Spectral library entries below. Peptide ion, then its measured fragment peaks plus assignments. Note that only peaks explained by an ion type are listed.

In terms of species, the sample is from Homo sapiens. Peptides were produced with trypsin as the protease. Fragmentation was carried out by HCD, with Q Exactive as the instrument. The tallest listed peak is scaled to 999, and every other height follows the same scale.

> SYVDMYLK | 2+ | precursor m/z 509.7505
[104.05,81] Imm-M
[129.10,234] y1-H2O+
[130.09,89] y1-NH3+
[136.08,399] Imm-Y
[147.11,162] y1+
[215.10,37] VD internal
[223.11,999] a2+
[247.07,65] DM internal
[251.10,140] b2+
[260.20,159] y2+
[267.12,33] MY-CO internal
[295.11,32] MY internal
[346.14,121] VDM internal
[410.14,81] DMY internal
[423.26,66] y3+
[554.30,93] y4+
[669.33,122] y5+
[768.40,181] y6+
Assignment confidence: 99%

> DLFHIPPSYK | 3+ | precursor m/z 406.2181
[110.07,624] Imm-H
[120.08,530] Imm-F
[129.10,381] y1-H2O+
[130.09,279] y1-NH3+
[136.08,520] Imm-Y
[147.11,375] y1+
[185.09,68] PS internal
[201.12,999] a2+
[223.16,124] HI-CO internal
[229.12,138] b2+
[251.15,71] HI internal
[257.14,131] FH-CO internal
[285.13,732] FH internal
[296.16,119] y5++
[310.17,186] y2+
[397.20,170] y3+
[398.22,305] LFH internal
[421.23,137] y7++
[476.25,80] y4-H2O+
[485.25,108] a4+
[494.26,446] y4+
[513.24,194] b4+
[573.30,108] y5-H2O+
[591.31,746] y5+
[704.39,111] y6+
Assignment confidence: 99%

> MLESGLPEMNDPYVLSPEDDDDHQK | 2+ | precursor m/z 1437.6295
[104.05,88] Imm-M
[110.07,63] Imm-H
[129.10,49] y1-H2O+
[199.11,61] PE-CO internal
[217.14,182] a2+
[227.10,259] PE internal
[243.13,89] LE internal
[245.13,156] b2+
[258.14,159] y2-NH3+
[261.12,60] PY internal
[266.12,89] HQ internal
[274.10,65] ESG internal
[275.17,62] y2+
[358.14,161] PEM internal
[360.19,57] PYV internal
[361.12,53] MND internal
[374.17,79] b3+
[387.19,61] LESG internal
[412.23,294] y3+
[472.18,139] PEMN internal
[490.23,50] a5+
[500.21,105] b5-H2O+
[518.23,193] b5+
[527.26,121] y4+
[587.21,999] PEMND internal
[603.32,160] a6+
[613.30,105] b6-H2O+
[631.31,113] b6+
[642.28,111] y5+
[757.31,175] y6+
[872.34,92] y7+
[1080.42,83] y9-H2O+
[1081.41,63] y9-NH3+
[1098.43,640] y9+
[1122.47,123] y19++
[1167.45,115] y10-H2O+
[1185.46,617] y10+
[1298.55,411] y11+
[1657.74,556] y14+
Assignment confidence: 99%